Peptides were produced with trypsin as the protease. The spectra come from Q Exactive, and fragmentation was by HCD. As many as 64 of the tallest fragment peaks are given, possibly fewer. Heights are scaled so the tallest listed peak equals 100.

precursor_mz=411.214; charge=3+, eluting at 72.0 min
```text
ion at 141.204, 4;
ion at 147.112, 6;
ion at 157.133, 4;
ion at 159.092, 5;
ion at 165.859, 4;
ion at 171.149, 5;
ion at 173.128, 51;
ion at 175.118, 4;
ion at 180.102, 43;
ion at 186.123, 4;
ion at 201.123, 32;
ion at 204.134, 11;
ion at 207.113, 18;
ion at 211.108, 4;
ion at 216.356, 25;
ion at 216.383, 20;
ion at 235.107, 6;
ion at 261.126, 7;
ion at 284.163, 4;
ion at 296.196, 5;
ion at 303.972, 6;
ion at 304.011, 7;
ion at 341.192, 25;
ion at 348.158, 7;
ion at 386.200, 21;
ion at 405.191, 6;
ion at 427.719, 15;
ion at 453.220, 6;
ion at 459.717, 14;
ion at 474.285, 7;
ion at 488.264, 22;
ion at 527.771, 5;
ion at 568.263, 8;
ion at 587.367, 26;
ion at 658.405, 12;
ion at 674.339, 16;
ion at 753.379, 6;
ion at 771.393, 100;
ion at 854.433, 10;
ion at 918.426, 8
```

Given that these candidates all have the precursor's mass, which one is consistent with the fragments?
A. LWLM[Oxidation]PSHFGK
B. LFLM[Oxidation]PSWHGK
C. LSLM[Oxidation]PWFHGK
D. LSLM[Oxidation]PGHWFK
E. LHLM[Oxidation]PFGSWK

Choose C, LSLM[Oxidation]PWFHGK. Number of matched b and y ions: 3 for A, 3 for B, 10 for C, 7 for D and 1 for E.

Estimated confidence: 99%
Fragment assignments: y1 = 147.112, Imm-W = 159.092, a2 = 173.128, y2-18 = 186.123, b2 = 201.123, y2 = 204.134, internal LM[Oxidation] = 261.126, b3-18 = 296.196, y3 = 341.192, internal SLM[Oxidation] = 348.158, y6^2 = 386.200, y7-64^2 = 427.719, y7^2 = 459.717, y4 = 488.264, internal PWFH = 568.263, y5 = 674.339, y6 = 771.393, y7-64 = 854.433, y7 = 918.426